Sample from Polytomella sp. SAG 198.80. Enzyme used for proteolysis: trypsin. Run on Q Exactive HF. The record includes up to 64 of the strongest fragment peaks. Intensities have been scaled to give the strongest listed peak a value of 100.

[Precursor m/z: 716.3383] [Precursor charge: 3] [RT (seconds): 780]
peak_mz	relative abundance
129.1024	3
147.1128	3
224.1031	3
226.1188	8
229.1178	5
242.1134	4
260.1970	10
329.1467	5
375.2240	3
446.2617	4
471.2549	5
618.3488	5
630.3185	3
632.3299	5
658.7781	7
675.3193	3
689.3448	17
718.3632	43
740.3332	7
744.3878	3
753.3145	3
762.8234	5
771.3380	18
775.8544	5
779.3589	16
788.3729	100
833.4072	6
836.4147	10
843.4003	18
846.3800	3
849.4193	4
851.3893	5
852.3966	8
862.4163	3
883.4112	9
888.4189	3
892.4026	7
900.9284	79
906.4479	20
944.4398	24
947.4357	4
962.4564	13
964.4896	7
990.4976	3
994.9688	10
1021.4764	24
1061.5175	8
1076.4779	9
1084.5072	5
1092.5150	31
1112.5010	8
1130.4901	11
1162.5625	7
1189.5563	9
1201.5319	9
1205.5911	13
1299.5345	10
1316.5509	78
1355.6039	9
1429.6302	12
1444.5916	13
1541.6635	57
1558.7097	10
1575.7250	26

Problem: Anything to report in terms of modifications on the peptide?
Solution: No, there is none to report.

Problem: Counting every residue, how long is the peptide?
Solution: 20 residues long.

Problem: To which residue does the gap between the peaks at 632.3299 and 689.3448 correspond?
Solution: The residue matching the gap of 57.0149 is glycine (G), residue mass 57.0215.

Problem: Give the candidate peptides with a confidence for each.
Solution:
  GTTSPQPERENNFGGEADLK 0.99

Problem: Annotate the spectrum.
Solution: 788.3729 y14++ | 900.9284 y16++ | 1575.7250 y14+ | 944.4398 y17++ | 843.4003 y15-H2O++ | 689.3448 y7+ | 779.3589 y14-H2O++ | 994.9688 y18++ | 836.4147 y8+ | 1558.7097 y14-NH3+ | 260.1970 y2+ | 852.3966 y15++ | 226.1188 internal PQ | 740.3332 internal PERENN | 229.1178 internal DL | 329.1467 b4-H2O+ | 632.3299 y6+ | 242.1134 b3-H2O+ | 446.2617 y4+ | 675.3193 y12++ | 129.1024 y1-H2O+ | 147.1128 y1+ | 375.2240 y3+

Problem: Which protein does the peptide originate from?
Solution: Aconitase/3-isopropylmalate dehydratase large subunit alpha/beta/alpha domain-containing protein (PPAR00522_LOCUS18566, A0A7S0YM73, Polytomella parva), residues 135 to 154 (not unique: other genes encoding it, 1).